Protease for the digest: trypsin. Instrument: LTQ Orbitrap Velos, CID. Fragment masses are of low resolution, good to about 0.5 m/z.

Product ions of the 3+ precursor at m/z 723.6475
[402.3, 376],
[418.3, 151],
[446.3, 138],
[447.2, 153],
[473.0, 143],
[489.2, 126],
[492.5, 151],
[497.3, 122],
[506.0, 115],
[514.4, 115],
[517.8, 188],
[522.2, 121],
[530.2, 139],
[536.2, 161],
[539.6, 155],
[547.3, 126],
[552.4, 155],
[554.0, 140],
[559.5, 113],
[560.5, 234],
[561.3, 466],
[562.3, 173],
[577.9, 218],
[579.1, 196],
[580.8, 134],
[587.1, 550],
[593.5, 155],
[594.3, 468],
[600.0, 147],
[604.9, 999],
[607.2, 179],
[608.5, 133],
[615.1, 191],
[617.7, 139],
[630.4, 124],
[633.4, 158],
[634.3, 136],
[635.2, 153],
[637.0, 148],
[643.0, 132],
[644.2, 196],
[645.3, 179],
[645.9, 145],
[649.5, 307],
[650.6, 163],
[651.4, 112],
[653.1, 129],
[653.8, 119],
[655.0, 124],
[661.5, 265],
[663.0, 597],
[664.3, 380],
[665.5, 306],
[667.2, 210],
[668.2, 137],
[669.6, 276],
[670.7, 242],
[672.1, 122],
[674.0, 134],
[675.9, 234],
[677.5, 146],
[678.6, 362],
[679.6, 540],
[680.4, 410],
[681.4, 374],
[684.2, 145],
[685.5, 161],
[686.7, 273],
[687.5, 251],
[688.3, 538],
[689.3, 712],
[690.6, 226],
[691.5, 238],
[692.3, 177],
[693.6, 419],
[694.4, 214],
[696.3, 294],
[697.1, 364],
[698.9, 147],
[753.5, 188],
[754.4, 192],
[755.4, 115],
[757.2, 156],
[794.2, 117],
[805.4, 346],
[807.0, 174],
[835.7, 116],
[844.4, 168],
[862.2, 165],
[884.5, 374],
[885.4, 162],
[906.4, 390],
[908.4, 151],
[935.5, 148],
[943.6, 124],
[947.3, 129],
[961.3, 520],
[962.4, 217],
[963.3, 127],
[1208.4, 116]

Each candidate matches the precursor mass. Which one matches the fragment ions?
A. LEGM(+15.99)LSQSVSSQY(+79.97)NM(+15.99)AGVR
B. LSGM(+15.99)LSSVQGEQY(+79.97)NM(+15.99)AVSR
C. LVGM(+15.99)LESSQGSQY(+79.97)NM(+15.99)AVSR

A, LEGM(+15.99)LSQSVSSQY(+79.97)NM(+15.99)AGVR.

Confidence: very high, 98%
Assignments: 402.3 is y4; 663.0 is y6; 906.4 is y7; 561.3 is y9^2+; 1208.4 is y10; 604.9 is y10^2+; 805.4 is y14^2+; 935.5 is y16^2+; 447.2 is b4; 961.3 is b9; 884.5 is b15^2+; 844.4 is b8-H2O; 862.2 is b8 or y15^2+; 962.4 is b9 iso1